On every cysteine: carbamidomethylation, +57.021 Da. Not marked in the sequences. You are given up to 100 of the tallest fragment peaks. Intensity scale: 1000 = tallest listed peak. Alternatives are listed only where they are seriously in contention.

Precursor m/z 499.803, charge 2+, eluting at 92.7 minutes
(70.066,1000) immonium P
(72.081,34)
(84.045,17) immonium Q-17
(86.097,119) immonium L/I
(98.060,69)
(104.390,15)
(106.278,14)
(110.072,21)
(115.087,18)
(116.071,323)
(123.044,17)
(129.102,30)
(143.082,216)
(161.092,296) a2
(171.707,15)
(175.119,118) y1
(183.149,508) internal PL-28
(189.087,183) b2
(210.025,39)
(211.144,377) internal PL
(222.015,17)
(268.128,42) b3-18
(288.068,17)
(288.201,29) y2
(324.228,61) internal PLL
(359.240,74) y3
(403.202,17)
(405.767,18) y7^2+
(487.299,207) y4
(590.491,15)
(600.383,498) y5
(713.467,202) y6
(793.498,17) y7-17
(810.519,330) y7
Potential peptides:
1. STPLLQALR, almost certain, 99%
Modifications: none | Monoisotopic mass: 997.5920 Da | Intensity explained: 82% | Bonds covered: 7 of 8 | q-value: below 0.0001 | Source protein: Uncharacterized protein (LtaPh_2710600, A0A640KKI3) | Position in protein: 888-896 | Organism: Leishmania tarentolae | Neutral mass: 997.591 Da | Residues whose order the peaks leave open: S1-T2

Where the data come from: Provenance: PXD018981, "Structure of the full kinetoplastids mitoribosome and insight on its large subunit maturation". Species listed for the study: Leishmania tarentolae and Trypanosoma cruzi cruzi. The sample was digested using trypsin. Source instrument: Q Exactive.